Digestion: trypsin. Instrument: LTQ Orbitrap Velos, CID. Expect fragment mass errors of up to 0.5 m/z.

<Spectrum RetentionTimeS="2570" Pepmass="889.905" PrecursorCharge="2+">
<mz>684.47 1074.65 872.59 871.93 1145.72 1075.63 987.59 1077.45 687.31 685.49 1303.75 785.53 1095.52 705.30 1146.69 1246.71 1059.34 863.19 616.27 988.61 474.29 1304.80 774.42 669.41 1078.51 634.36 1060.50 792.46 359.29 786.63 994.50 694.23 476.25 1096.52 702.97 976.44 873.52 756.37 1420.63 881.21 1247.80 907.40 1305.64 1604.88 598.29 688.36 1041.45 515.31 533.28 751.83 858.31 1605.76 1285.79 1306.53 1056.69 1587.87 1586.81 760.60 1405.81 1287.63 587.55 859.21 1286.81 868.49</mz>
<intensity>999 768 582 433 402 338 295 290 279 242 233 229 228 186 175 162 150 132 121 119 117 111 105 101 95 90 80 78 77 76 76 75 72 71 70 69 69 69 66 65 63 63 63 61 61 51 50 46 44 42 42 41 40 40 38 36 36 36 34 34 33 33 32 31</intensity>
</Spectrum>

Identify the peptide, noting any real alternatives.
SGDDTGTASDSTPIDALR
Confidence: 0.99

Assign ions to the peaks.
y3 359.29, y4 474.29, b5 476.25, b6-H2O 515.31, b6 533.28, y5 587.55, b7-H2O 616.27, b7 634.36, y6 684.47, y6 13C 685.49, b8-H2O 687.31, y14^2+ 702.97, b8 705.30, y15^2+ 760.60, b9-H2O 774.42, y7 785.53, y7 13C 786.63, b9 792.46, y8 872.59, y8 13C 873.52, p-H2O^2+ 881.21, b10 907.40, b11-H2O 976.44, y9 987.59, y9 13C 988.61, b11 994.50, y10-H2O 1056.69, y10 1074.65, y10 13C 1075.63, b12-H2O 1077.45, b12-H2O 13C 1078.51, b12 1095.52, b12 13C 1096.52, y11 1145.72, y11 13C 1146.69, y12 1246.71, y12 13C 1247.80, y13-H2O 1285.79, y13-H2O 13C 1286.81, b14-H2O 1287.63, y13 1303.75, y13 13C 1304.80, b14 1305.64, b14 13C 1306.53, b15 1420.63, b17-H2O 1586.81, b17-H2O 13C 1587.87, b17 1604.88, b17 13C 1605.76